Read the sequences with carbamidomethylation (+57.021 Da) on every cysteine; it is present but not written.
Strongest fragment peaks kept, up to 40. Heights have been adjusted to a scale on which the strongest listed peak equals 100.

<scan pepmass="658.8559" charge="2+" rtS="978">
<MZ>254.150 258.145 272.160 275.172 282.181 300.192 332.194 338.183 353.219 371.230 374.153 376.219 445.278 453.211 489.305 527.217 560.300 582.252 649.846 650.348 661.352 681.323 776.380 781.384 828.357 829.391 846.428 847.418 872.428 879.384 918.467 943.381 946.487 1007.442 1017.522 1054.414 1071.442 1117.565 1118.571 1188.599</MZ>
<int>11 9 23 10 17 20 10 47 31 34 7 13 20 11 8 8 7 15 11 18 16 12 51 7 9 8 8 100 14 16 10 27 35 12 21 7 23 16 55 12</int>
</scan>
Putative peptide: KAAQTAWDLGQK
Assignment confidence: fairly confident, 90%
Formula: C58H93N17O18
Calculated monoisotopic mass: 1315.6884 Da
Explained intensity: 17%
Protein: DUF2911 domain-containing protein (MXAN_6196, Q1CZ46)
Taxon: Myxococcus xanthus
Residues whose order the peaks leave open: A3-Q4, T5-W7, Q11-K12
Ions assigned: 275.172 y2 | 332.194 y3 | 445.278 y4 | 560.300 y5 | 918.467 y8 | 1117.565 y10 | 1188.599 y11 | 872.428 b8 | 258.145 y2-NH3 | 254.150 b3-NH3 | 649.846 parent-H2O(2+)
Probably co-isolated: NMQDM(+15.99)VEDYR [z=2] - 338.183 y2 | 374.153 b3 | 453.211 y3 | 582.252 y4 | 681.323 y5 | 828.357 y6 | 943.381 y7 | 1071.442 y8

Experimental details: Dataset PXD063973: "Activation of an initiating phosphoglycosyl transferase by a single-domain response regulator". organism=Myxococcus xanthus DK 1622. Sample details: strain: DK1622 background; material: cells. The proteins had been digested by trypsin. Recorded with HCD fragmentation (instrument: Orbitrap Exploris 480).